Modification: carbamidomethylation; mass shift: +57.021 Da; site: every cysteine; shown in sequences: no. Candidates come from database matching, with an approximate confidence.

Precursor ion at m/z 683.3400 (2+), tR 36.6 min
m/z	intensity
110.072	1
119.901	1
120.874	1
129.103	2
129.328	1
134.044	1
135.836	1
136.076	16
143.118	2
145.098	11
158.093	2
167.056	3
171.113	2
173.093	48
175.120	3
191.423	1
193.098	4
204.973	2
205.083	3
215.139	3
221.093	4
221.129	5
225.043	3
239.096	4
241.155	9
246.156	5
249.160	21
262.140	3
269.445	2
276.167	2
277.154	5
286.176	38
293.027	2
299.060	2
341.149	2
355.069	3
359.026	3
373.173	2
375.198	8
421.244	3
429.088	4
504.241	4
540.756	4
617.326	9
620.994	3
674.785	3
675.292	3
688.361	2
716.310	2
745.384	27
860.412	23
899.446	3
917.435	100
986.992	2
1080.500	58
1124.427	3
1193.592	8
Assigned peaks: 917.435 y9, 1080.500 y10, 173.093 b2, 286.176 b3, 745.384 y7, 860.412 y8, 249.160 LY-CO internal, 136.076 imm. Y, 145.098 a2, 617.326 y5, 375.198 y3, 1193.592 y11, 246.156 y2, 277.154 LY internal, 540.756 y10^2, 221.093 YG internal, 504.241 y4, 193.098 YG-CO internal, 175.120 y1, 688.361 y6, 158.093 y1-NH3
Candidate: TALYGDGALEEAR
Reliability: 99%
PTMs: none
Elemental formula: C58H92N16O22
Precursor error: +6.0 ppm
Matched intensity: 81%
Backbone bonds with an ion: 11 of 12
Protein match: Bcl-2-like protein 2 (BCL2L2, Q92843)
Protein positions: 148-160
Organism: Homo sapiens

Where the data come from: The sample was prepared from Homo sapiens. Precursor fragmentation: HCD.